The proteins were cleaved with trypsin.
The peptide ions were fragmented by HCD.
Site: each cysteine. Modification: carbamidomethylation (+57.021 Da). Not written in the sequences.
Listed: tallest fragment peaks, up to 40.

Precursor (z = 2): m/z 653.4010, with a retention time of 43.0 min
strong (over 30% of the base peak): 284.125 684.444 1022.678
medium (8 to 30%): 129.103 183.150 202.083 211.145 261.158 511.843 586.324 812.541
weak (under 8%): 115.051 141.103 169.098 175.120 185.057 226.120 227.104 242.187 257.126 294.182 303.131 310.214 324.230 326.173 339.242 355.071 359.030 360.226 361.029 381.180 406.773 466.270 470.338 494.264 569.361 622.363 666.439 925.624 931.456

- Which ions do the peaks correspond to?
  175.120 -> y1; 684.444 -> y6; 812.541 -> y7; 406.773 -> y7²⁺; 925.624 -> y8; 1022.678 -> y9; 511.843 -> y9²⁺; 569.361 -> y10²⁺; 169.098 -> b2; 284.125 -> b3; 381.180 -> b4; 494.264 -> b5; 622.363 -> b6; 666.439 -> y6-H2O; 141.103 -> a2; 466.270 -> a5; 183.150 -> int PL-CO; 211.145 -> int PL; 242.187 -> int LK; 310.214 -> int PLV; 326.173 -> int DPL; 339.242 -> int PLK

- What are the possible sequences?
  PADPLKPLVLSR, probability 0.99

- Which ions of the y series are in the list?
  y1, y6, y7, y8, y9 and y10.

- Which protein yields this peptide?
  Dynein regulatory complex protein 10 (IQCD, Q96DY2), residues 30 to 41.

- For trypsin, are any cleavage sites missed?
  None.